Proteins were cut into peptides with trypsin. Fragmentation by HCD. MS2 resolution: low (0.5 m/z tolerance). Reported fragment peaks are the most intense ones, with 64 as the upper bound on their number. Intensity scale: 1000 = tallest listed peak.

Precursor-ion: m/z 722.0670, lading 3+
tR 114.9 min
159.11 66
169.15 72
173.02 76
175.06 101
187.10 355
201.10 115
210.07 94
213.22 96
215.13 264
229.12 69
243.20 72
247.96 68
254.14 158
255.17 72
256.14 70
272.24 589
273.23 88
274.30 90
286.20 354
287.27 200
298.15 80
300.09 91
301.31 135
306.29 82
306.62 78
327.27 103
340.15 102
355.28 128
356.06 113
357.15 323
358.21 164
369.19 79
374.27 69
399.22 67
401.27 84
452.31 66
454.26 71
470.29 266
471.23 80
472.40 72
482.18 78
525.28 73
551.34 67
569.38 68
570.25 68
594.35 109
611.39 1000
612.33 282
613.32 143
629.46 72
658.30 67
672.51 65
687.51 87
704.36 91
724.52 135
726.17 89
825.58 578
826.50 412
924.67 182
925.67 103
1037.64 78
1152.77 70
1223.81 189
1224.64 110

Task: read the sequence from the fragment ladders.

At charge 3+, a precursor m/z of 722.0670 gives a neutral mass of 2163.179 Da.

From a start of water plus a proton (19.018), the y ions read from the C-terminal end:
y1 175.06: +156.04 = R
y2 272.24: +97.18 = P
y3 401.27: +129.03 = E
y5 611.39: +210.12 = a gap that may be L/I + P (this step gives no order)
y6 724.52: +113.13 = L/I
y7 825.58: +101.06 = T
y8 924.67: +99.09 = V
y9 1037.64: +112.97 = L/I
y10 1152.77: +115.13 = D
y11 1223.81: +71.04 = A
Remainder from the last y ion to MH+: 940.38 = a gap, not read here

b series, read from the N-terminus, starting from a proton (1.007):
b2 215.13: +214.12 = a gap that may be D + V, or L/I + T (this step gives no order)
b3 286.20: +71.07 = A
b4 357.15: +70.95 = A
b5 470.29: +113.14 = L/I
b6 569.38: +99.09 = V

Joining the ladders at b 569.38 and y 1223.81: 372.00 = possibly W + W

Result: <gap 214.12>AALV<gap 372.00>ADLVTL<gap 210.12>EPR, incomplete where a mass is shown. Mass does not tell L from I, so L stands for either.

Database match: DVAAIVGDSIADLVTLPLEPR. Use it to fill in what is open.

DV weighs 214.095, for the gap of 214.12.
GDSI weighs 372.164, for the gap of 372.00.
PL weighs 210.137, for the gap of 210.12.
The peptide's calculated mass is 2163.179 Da.

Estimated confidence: 0.99
Peak identities:
- y1, 175.06
- y2, 272.24
- y3, 401.27
- y3^2, 201.10
- y5, 611.39
- y5^2, 306.29
- y6, 724.52
- y7, 825.58
- y8, 924.67
- y9, 1037.64
- y10, 1152.77
- y11, 1223.81
- b2, 215.13
- b3, 286.20
- b4, 357.15
- b5, 470.29
- b6, 569.38
- y2-18, 254.14
- y5-17, 594.35
- b5-18, 452.31
- b6-18, 551.34
- a2, 187.10
- y5 isotope, 612.33
- y8 isotope, 925.67
- y11 isotope, 1224.64